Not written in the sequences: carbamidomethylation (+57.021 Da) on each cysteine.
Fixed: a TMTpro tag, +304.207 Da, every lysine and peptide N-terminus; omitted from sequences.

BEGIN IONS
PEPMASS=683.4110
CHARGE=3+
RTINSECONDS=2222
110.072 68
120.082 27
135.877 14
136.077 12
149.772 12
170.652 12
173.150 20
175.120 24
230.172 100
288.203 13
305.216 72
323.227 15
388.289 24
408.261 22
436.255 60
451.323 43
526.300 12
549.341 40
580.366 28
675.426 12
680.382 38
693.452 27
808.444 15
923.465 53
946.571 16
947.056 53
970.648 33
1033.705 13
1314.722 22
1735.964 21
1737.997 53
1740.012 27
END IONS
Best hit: MIMQDKLEK
Confidence in the match: near certain
Elemental formula: C72[13C]21H161N15[15N]6O24S2; Calculated monoisotopic mass: 2047.1991 Da; Intensity explained: 40%; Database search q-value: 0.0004; Residues the ladder does not order: none
Fragment ions: 451.323 y1, 580.366 y2, 693.452 y3, 436.255 b1, 549.341 b2, 680.382 b3, 808.444 b4, 923.465 b5, 408.261 a1, 305.216 cleaved tag

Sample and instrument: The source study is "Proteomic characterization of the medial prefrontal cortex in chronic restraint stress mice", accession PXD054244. Taxonomy: Mus musculus. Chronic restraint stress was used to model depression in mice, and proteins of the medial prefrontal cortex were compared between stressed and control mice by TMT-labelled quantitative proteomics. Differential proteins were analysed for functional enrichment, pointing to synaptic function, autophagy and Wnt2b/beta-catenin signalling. Peptides were produced with trypsin as the protease. Data were collected on Orbitrap Fusion Lumos.